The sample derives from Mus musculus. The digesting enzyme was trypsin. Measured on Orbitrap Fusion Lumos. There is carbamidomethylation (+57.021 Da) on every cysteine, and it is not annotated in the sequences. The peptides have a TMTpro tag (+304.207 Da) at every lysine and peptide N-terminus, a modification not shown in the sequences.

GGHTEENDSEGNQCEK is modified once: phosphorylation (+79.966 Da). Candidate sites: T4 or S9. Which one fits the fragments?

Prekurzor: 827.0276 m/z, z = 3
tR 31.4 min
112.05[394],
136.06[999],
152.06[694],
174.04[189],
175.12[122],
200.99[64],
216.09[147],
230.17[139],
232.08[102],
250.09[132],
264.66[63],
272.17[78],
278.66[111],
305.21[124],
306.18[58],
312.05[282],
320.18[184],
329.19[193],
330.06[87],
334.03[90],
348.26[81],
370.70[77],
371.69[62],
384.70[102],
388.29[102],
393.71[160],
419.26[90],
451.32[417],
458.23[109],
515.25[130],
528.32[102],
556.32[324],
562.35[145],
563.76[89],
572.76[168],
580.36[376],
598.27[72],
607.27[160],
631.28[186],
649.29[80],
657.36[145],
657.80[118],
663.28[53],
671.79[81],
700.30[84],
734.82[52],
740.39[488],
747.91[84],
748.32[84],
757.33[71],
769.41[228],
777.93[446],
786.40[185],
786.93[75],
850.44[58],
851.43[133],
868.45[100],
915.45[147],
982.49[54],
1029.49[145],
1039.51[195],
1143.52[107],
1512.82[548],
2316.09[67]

site: S9 | peptide: GGHTEENDS[Phospho]EGNQCEK. The signal assigned to b4^2 at 329.19, b8^2 at 572.76 and b5 at 786.40 is compatible with S9 and not with T4.

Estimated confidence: near certain
Ion assignments: 451.32 (y1), 580.36 (y2), 740.39 (y3), 370.70 (y3^2), 868.45 (y4), 982.49 (y5), 1039.51 (y6), 419.26 (b2), 556.32 (b3), 278.66 (b3^2), 657.36 (b4), 329.19 (b4^2), 786.40 (b5), 393.71 (b5^2), 915.45 (b6), 458.23 (b6^2), 1029.49 (b7), 515.25 (b7^2), 572.76 (b8^2), 562.35 (y2-H2O), 850.44 (y4-H2O), 851.43 (y4-NH3), 320.18 (b4-H2O^2), 384.70 (b5-H2O^2), 563.76 (b8-H2O^2), 607.27 (b9-H3PO4^2), 671.79 (b10-H3PO4^2), 700.30 (b11-H3PO4^2), 757.33 (b12-H3PO4^2), 528.32 (a3), 305.21 (whole tag)